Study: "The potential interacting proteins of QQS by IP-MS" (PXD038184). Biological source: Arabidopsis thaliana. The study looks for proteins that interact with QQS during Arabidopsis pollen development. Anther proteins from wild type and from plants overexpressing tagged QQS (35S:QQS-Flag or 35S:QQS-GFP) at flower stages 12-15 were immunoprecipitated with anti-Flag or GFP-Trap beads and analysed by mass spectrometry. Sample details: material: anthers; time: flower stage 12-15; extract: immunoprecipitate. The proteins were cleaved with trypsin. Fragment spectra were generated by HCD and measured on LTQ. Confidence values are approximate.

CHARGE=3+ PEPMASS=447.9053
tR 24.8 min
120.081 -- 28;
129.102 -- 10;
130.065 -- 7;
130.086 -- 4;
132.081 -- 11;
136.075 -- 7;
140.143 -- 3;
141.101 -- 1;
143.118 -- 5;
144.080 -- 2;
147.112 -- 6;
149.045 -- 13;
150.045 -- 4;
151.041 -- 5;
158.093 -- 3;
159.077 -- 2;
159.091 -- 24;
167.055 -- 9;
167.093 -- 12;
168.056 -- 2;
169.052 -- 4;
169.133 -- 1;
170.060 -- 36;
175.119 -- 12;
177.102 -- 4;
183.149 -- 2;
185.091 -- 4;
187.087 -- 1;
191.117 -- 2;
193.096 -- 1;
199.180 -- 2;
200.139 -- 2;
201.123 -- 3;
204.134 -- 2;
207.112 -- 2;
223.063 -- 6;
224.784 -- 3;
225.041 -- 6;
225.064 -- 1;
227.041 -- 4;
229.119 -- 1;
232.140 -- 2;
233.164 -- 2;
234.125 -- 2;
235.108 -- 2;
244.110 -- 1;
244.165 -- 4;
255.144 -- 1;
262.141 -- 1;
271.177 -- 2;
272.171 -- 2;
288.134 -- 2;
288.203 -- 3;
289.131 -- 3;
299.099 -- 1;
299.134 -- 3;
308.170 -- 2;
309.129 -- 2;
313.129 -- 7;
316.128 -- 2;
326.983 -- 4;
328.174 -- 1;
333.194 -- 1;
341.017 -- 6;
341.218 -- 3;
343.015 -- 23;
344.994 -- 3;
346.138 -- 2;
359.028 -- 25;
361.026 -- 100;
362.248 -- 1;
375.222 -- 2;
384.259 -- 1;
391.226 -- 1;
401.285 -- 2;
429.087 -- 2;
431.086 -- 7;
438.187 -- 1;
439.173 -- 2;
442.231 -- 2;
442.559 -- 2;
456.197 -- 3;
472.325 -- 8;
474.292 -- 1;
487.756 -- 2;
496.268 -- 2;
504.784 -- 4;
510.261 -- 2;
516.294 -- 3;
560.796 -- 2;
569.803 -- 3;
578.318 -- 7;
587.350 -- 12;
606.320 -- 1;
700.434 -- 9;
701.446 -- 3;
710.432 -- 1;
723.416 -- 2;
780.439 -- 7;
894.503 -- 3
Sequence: WFNH[Carbamidomethyl]IDALLR
Reliability: 90%
Mods: carbamidomethylation on H4; Precursor mass error: -3.6 ppm; Intensity explained: 24%; Bonds covered: 9 of 9; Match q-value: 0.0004; Neutral mass: 1340.694 Da
Peak labels: 120.081 = F immonium, 159.091 = W immonium, 175.119 = y1, 587.350 = y5, 700.434 = y6, 472.325 = y4, 313.129 = b4-NH3++, 578.318 = y9++, 504.784 = y8++, 569.803 = y9-NH3++, 288.203 = y2, 158.093 = y1-NH3, 894.503 = y7, 456.197 = FNH[Carbamidomethyl] internal, 496.268 = y8-NH3++, 271.177 = y2-NH3, 442.231 = precursor-NH3+++, 401.285 = y3, 384.259 = y3-NH3